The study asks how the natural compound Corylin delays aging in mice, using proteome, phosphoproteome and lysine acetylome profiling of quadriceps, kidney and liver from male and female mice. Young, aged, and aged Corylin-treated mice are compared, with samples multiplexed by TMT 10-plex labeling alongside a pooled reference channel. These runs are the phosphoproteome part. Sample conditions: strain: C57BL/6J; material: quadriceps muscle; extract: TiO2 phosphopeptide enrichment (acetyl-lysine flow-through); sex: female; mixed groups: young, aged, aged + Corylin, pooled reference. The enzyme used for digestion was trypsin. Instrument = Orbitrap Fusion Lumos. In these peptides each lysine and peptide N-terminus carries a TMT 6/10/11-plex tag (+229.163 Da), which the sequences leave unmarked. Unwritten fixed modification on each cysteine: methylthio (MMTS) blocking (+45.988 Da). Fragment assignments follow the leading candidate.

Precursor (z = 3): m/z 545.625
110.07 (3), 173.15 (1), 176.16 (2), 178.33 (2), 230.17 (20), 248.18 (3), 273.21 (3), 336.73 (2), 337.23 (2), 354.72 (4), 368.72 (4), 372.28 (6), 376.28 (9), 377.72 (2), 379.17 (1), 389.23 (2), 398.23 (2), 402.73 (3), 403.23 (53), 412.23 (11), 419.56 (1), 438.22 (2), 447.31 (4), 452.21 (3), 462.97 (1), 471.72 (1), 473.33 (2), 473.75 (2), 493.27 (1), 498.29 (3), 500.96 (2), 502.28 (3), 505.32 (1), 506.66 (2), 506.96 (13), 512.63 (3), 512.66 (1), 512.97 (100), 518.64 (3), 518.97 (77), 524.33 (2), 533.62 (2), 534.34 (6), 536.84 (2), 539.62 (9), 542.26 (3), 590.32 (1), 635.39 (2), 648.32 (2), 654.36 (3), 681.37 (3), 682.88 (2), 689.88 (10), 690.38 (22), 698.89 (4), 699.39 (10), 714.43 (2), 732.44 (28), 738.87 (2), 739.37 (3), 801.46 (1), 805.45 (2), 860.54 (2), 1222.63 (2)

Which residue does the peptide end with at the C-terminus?
K (lysine).

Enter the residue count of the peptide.
It has 8 residues.

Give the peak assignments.
y1 +K = 376.28; y2 +A = 447.31; y3 +S = 534.34; y4 +T = 635.39; y5 +P = 732.44; b1 +C = 379.17; b2++ +K = 368.72; b3++ +S(ph) = 452.21; y5-H2O = 714.43; y6-H3PO4 = 801.46; b3-H3PO4 = 805.45; b3-H3PO4++ = 403.23; b5-H3PO4++ = 502.28; b5-H2O++ = 542.26; precursor-H3PO4+++ = 512.97; precursor-H2O+++ = 539.62; intact tag = 230.17

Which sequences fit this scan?
CKS(ph)PTSAK
Certainty: 0.99

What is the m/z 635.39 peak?
At m/z 635.39 the ion is y4, which denotes the last 4 residues (TSAK), charge 1+.

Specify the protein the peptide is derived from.
Syntaxin binding protein 5 (tomosyn) (Stxbp5, F6WXQ4), residues 70 to 77.